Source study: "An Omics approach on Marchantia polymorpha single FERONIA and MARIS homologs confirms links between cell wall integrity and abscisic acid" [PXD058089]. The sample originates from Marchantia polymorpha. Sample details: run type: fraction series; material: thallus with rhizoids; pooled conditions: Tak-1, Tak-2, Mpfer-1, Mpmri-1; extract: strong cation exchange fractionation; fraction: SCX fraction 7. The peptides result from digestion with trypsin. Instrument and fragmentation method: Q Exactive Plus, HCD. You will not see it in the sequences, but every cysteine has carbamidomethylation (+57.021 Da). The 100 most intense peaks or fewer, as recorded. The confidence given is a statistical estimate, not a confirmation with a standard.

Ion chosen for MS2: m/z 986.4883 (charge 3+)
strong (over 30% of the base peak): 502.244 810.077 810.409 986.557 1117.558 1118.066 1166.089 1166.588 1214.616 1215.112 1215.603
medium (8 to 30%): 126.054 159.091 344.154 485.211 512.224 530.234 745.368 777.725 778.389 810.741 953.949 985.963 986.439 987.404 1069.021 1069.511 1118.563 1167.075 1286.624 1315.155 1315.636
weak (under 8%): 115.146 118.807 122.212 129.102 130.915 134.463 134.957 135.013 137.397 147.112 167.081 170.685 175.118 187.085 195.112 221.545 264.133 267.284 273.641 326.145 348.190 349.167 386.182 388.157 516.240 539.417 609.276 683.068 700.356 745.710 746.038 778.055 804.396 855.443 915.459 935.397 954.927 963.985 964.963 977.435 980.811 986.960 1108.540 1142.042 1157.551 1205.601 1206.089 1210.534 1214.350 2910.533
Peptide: AAWGGSPPPPPTDVVEDKEATGPAKPEEK
Certainty: highly likely
PTMs: none | Molecular formula: C131H201N33O45 | Precursor mass error: -0.8 ppm | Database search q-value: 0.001 | Organism: Marchantia polymorpha | Observed mass: 2956.443 Da | Order not shown by the fragments: A1-W3, G5-S6, P10-E16, D17-T21, G22-K25, P26-E28
Annotated peaks:
y(1)-H2O 129.102
y(1) 147.112
imm(W) 159.091
PP internal 195.112
b(4) 386.182
WGGS internal 388.157
y(4) 502.244
b(6)-H2O 512.224
b(6) 530.234
b(7)-H2O 609.276
y(13) 2+ 700.356
y(8) 855.443
p-NH3 3+ 980.811
y(20) 2+ 1069.021
y(21)-H2O 2+ 1108.540
y(21) 2+ 1117.558
y(21) 2+ isotope 1118.066
y(21) 2+ 2nd isotope 1118.563
y(22)-NH3 2+ 1157.551
y(22) 2+ 1166.089
y(22) 2+ isotope 1166.588
y(23)-H2O 2+ 1205.601
y(23) 2+ 1214.616
y(23) 2+ isotope 1215.112
y(23) 2+ 2nd isotope 1215.603
y(25) 2+ 1286.624
y(26) 2+ 1315.155